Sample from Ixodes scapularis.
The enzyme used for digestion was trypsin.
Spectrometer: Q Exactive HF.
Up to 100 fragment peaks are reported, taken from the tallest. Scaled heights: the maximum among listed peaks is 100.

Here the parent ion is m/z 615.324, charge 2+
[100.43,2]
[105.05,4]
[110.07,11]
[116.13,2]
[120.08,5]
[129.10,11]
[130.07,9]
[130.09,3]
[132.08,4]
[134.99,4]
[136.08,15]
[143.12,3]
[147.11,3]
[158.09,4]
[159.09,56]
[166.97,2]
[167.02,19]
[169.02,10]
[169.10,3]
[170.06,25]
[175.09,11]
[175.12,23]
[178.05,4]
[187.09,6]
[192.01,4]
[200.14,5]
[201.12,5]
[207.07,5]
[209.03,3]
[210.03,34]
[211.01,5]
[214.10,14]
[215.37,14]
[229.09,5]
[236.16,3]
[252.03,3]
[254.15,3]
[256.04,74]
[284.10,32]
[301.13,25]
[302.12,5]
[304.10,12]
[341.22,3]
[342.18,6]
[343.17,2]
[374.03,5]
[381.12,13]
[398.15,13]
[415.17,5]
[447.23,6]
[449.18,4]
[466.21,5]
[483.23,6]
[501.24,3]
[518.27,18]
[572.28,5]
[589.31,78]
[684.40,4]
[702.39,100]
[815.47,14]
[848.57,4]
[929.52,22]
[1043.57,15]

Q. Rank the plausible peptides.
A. WNNLLAASNAR
Confidence: 99%
Not ruled out: none in contention

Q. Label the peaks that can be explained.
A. y1 +R at 175.12, y4 +SNA at 447.23, y5 +A at 518.27, y6 +A at 589.31, y7 +L at 702.39, y8 +L at 815.47, y9 +N at 929.52, y10 +N at 1043.57, b2 +WN at 301.13, b3 +N at 415.17, y1-NH3 at 158.09, y3-NH3 at 343.17, y5-NH3 at 501.24, y6-NH3 at 572.28, b2-NH3 at 284.10, b3-NH3 at 398.15, int NN at 229.09, int NLL at 341.22, int NNL at 342.18, imm. W at 159.09

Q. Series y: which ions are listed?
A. y1, y4, y5, y6, y7, y8, y9 and y10.